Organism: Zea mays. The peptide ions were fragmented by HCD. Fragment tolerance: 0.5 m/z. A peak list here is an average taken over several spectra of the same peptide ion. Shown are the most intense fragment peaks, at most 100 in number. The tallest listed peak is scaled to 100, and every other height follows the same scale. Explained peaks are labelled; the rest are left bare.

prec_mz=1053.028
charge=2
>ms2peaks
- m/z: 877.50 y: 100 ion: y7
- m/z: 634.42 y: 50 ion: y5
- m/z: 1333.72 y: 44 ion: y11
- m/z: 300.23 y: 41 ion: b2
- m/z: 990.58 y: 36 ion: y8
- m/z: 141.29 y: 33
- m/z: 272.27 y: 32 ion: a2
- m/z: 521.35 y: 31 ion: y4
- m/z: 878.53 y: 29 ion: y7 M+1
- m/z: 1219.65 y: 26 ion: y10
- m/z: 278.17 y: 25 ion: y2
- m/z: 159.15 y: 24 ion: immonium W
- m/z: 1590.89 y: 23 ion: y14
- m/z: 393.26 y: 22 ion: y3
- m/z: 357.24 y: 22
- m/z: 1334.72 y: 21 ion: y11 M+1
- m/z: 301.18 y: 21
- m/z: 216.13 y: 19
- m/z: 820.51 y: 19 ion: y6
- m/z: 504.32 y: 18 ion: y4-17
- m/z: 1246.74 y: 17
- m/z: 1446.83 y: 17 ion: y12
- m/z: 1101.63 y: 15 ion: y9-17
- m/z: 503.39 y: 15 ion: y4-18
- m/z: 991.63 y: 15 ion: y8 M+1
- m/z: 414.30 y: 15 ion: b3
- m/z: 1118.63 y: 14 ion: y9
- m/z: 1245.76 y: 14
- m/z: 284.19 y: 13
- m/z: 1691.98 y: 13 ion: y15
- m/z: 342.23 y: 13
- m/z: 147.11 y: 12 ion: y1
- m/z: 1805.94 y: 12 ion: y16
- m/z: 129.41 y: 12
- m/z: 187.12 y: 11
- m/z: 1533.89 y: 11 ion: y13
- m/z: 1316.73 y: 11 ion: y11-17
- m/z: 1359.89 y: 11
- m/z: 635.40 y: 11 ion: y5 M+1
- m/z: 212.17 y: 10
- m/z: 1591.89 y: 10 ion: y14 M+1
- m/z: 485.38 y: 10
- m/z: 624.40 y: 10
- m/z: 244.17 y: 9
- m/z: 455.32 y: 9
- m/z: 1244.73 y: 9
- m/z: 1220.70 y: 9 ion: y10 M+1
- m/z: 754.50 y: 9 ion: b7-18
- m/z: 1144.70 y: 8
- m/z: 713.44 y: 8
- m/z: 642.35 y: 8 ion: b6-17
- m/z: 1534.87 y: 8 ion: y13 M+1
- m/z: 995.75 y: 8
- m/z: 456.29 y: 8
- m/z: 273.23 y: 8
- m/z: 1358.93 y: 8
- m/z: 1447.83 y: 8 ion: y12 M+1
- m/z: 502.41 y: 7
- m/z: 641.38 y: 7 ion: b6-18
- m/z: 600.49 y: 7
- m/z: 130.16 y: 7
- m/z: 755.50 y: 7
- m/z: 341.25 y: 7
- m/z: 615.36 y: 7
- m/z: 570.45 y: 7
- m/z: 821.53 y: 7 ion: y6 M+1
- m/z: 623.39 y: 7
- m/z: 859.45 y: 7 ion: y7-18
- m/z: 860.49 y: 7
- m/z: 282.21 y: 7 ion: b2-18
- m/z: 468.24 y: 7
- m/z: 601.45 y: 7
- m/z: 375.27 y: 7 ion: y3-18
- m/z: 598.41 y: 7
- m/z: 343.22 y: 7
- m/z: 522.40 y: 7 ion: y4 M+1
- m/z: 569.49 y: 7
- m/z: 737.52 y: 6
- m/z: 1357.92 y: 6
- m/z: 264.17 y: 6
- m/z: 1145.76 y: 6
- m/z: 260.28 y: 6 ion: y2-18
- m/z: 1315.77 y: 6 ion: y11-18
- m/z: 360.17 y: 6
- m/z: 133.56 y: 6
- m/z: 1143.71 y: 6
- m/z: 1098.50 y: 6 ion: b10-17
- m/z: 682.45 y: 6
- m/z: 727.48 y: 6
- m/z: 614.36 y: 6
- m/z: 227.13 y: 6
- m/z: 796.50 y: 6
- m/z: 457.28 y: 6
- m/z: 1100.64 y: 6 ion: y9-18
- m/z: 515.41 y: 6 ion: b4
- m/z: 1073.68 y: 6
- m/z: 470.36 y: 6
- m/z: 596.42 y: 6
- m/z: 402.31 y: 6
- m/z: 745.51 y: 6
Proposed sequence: IWNTGSINTQIGWLQDMK
Chance of being right: 99%
Theoretical neutral mass: 2104.0412 Da; Explained intensity: 62%; Backbone bonds with an ion: 16 of 17; Order not fixed by the main ion series: I1-W2